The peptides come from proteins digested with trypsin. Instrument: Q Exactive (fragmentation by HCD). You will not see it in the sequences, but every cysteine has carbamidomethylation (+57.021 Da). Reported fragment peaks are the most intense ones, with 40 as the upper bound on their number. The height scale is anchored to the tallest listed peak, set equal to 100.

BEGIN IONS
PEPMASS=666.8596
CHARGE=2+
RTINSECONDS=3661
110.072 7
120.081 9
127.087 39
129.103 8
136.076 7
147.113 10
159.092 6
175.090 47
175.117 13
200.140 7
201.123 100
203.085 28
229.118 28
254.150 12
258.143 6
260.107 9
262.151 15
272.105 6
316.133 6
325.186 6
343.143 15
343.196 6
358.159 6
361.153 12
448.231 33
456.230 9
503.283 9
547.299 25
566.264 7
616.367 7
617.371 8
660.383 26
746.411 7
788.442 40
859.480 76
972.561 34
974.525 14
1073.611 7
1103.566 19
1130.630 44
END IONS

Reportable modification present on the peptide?
None to report.

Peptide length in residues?
12 residues.

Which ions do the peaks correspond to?
175.117 = y1, 262.151 = y2, 448.231 = y3, 547.299 = y4, 660.383 = y5, 788.442 = y6, 859.480 = y7, 972.561 = y8, 1073.611 = y9, 1130.630 = y10, 203.085 = b2, 260.107 = b3, 361.153 = b4, 343.143 = b4-H2O, 456.230 = b5-H2O, 175.090 = a2, 343.196 = int. GTLA, 159.092 = imm W

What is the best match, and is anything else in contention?
AMGTLAQLVWSR
How sure: 0.99